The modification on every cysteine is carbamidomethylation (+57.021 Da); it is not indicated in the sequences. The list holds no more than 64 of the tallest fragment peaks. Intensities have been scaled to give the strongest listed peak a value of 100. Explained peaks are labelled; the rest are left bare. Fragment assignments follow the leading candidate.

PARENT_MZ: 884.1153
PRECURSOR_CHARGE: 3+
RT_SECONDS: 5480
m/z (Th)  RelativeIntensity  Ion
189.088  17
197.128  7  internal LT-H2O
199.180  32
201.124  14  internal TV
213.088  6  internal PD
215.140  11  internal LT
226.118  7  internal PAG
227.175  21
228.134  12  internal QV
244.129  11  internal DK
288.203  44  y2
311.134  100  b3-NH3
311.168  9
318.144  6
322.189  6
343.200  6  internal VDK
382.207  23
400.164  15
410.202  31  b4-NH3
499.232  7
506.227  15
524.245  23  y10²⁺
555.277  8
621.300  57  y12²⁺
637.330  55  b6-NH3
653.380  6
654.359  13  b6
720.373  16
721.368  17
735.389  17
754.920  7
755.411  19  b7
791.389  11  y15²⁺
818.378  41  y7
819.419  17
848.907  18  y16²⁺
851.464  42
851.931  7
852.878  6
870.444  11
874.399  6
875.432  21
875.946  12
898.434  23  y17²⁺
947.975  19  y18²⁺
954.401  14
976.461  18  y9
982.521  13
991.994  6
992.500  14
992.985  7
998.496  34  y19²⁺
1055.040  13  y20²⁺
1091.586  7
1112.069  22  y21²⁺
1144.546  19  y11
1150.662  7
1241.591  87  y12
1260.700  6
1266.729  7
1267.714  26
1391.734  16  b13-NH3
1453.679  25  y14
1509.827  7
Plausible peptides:
- QAQVNLTVVDKPDPPAGTPCASDIR at M+1 (confidence 90%)
PTMs: only the fixed ones
Protein match: Myosin light chain kinase, smooth muscle (MYLK, Q15746)
Neutral mass: 2649.324 Da (M+1 peak)

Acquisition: The material is from Homo sapiens. The sample: material: colon mucosal biopsy (sigmoid colon); clinical group: healthy; treatment: RNAlater; time: 0 min before stabilization; method: label-free nanoLC-MS/MS, Q Exactive Plus, positive HCD. Digestion was done with trypsin. The method of fragmentation was HCD.